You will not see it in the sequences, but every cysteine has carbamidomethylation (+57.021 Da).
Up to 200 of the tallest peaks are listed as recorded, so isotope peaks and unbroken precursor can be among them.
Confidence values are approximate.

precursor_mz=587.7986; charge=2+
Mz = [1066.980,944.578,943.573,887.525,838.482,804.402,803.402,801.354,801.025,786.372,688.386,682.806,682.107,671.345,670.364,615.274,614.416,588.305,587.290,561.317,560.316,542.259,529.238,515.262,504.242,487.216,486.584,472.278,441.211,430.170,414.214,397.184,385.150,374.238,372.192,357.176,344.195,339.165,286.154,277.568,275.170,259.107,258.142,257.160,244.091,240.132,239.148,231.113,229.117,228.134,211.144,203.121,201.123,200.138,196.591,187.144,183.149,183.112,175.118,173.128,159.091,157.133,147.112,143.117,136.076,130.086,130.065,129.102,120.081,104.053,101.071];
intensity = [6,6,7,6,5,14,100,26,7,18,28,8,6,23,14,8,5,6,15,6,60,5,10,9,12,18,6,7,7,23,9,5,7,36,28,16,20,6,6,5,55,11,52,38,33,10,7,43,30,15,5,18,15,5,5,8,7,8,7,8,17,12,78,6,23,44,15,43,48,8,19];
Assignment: [-17.0265]-QFIDQWVQK, firm
PTMs: cyclisation to pyroglutamate on the N-terminus | Molecular formula: C56H79N13O15 | Share of listed intensity explained: 75% | Bonds covered: 7 of 8 | Measured neutral mass: 1173.583 Da
Peak identities: 101.071 [immonium Q], 120.081 [immonium F], 129.102 [y1-H2O], 130.086 [y1-NH3], 147.112 [y1], 159.091 [immonium W], 200.138 [internal VQ-CO], 201.123 [internal ID-CO], 228.134 [internal VQ], 229.117 [internal ID], 231.113 [a2], 244.091 [internal DQ], 257.160 [y2-H2O], 258.142 [y2-NH3], 259.107 [b2], 275.170 [y2], 286.154 [internal WV], 344.195 [a3], 357.176 [internal IDQ], 372.192 [b3], 374.238 [y3], 414.214 [internal QWV], 430.170 [internal DQW], 487.216 [b4], 504.242 [internal FIDQ], 529.238 [internal DQWV], 560.316 [y4], 561.317 [y4 iso1], 615.274 [b5], 671.345 [y5-NH3], 786.372 [y6-NH3], 801.354 [b6], 803.402 [y6], 804.402 [y6 iso1]

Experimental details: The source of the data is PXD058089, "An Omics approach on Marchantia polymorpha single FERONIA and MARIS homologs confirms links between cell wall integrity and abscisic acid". The sample was taken from Marchantia polymorpha. Experimental condition: run type: fraction series; material: thallus with rhizoids; pooled conditions: Tak-1, Tak-2, Mpfer-1, Mpmri-1; extract: strong cation exchange fractionation; fraction: SCX fraction 8. Proteolysis was carried out with trypsin. Spectra were acquired by HCD fragmentation; the instrument was Q Exactive Plus.